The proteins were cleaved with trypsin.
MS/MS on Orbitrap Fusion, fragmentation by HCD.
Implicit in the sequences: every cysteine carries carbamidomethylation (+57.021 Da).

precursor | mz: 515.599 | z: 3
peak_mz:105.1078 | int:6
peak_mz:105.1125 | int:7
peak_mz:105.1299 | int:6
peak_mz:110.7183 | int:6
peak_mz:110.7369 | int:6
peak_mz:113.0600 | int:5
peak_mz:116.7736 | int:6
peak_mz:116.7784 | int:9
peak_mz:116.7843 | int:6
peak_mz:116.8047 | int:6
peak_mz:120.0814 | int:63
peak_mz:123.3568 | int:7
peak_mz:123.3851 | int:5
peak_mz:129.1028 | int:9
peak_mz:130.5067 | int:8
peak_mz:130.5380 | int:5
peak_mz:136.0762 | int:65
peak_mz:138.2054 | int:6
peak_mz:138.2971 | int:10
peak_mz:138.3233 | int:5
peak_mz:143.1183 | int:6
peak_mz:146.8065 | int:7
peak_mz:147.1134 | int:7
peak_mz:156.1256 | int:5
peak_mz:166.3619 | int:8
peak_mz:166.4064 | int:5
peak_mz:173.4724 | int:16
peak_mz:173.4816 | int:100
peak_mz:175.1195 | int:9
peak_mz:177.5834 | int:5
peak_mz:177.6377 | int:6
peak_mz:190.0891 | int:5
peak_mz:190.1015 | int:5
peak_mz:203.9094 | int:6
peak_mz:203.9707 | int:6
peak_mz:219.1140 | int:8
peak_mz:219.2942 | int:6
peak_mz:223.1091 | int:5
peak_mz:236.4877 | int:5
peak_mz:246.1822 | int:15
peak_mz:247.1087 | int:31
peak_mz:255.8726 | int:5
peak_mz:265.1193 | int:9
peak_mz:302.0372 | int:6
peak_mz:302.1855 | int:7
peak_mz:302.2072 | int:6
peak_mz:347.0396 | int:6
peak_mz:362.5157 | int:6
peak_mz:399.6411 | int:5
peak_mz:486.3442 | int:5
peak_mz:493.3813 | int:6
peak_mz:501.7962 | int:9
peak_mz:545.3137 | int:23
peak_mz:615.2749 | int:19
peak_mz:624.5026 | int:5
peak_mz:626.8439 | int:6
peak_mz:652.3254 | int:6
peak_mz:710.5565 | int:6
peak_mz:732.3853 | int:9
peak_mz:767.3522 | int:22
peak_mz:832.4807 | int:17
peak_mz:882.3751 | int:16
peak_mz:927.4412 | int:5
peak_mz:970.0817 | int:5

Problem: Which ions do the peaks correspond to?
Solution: 129.1028 y1-H2O; 136.0762 immonium Y; 147.1134 y1; 246.1822 y2; 265.1193 a2; 501.7962 y9^2; 545.3137 y10^2; 626.8439 y11^2; 832.4807 y7

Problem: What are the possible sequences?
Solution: EYYSGLTEKVEVK
Confidence: 99%

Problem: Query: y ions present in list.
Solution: y1, y2, y7, y9, y10 and y11.

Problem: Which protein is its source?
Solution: sulfate adenylyltransferase (sat, Q72CI8), residues 405 to 417.

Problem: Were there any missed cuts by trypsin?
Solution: Uncut after K9; total 1.

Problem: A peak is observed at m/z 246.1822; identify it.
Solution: m/z 246.1822 is identified as y2, representing the last 2 residues (VK), charge 1+.